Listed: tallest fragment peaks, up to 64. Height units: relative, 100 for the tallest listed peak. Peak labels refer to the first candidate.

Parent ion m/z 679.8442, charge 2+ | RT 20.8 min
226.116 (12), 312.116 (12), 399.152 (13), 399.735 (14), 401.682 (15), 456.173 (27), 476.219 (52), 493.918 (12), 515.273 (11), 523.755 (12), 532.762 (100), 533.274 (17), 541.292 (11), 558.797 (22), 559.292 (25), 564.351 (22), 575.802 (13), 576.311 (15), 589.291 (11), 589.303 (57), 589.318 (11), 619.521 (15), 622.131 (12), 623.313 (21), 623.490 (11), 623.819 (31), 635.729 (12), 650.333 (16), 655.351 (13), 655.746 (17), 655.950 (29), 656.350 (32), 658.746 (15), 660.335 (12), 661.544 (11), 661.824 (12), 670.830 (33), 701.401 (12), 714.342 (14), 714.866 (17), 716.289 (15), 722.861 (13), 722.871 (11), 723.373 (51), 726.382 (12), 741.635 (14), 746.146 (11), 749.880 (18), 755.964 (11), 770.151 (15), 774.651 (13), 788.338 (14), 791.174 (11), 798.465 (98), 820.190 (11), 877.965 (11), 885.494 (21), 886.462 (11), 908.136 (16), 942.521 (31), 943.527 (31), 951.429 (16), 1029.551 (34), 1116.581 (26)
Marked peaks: y4 (564.351), y5 +H (701.401), y6 +P (798.465), y6²⁺ (399.735), y7 +S (885.494), y8 +G (942.521), y9 +S (1029.551), y9²⁺ (515.273), y10 +S (1116.581), y10²⁺ (558.797), y11²⁺ +E (623.313), b9 (951.429), b9²⁺ (476.219), b10²⁺ +L (532.762), b11²⁺ +L (589.303), b3-H2O (312.116), b4-H2O (399.152), b5-H2O (456.173), b10-H2O²⁺ (523.755), p-H2O²⁺ (670.830), y11²⁺ M+1 (623.819), y8 M+1 (943.527)
Best candidate: (ac)-AESSGSPHRLLY (0.99)
Calculated monoisotopic mass: 1357.6626 Da
Matched intensity: 52%
Bonds covered: 11 of 11
Protein match: RPA-interacting protein (Rpain, Q9CWY9)
Protein positions: 2-13
Protein's organism: Mus musculus
Order taken from the database: none

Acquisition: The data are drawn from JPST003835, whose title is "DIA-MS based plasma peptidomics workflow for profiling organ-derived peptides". Sample origin: Mus musculus. Sample conditions: material: liver; extract: endogenous peptide extract. The peptides were analyzed without enzymatic digestion. The instrument in this experiment was timsTOF HT.